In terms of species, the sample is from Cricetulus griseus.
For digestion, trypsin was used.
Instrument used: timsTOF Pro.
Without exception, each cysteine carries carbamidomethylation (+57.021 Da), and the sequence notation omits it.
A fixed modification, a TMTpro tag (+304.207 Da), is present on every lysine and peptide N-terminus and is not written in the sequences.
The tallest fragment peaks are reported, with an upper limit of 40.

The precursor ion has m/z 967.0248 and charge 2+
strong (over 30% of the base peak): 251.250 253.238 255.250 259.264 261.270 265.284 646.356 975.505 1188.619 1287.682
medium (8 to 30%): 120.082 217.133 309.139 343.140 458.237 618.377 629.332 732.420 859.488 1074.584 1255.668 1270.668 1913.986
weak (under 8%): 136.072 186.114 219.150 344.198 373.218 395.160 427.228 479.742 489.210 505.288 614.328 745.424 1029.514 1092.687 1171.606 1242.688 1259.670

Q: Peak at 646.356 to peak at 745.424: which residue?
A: Subtraction gives 99.068, which matches the residue mass of valine (V) (99.068).

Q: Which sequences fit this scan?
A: EALNQDVNVPFVNGI (99%)

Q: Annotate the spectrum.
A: 120.082 [immonium F]; 344.198 [VPF internal]; 427.228 [ALNQ internal]; 458.237 [NVPF internal]; 505.288 [b2]; 618.377 [b3]; 629.332 [y6-NH3]; 646.356 [y6]; 732.420 [b4]; 745.424 [y7]; 975.505 [b6]; 1074.584 [b7]; 1188.619 [b8]; 1270.668 [b9-NH3]; 1287.682 [b9]

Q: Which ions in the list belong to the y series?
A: y6 and y7.

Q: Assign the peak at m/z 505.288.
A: m/z 505.288 is assigned as b2, that is, the first 2 residues (EA), charge 1+.

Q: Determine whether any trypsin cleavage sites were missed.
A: None present.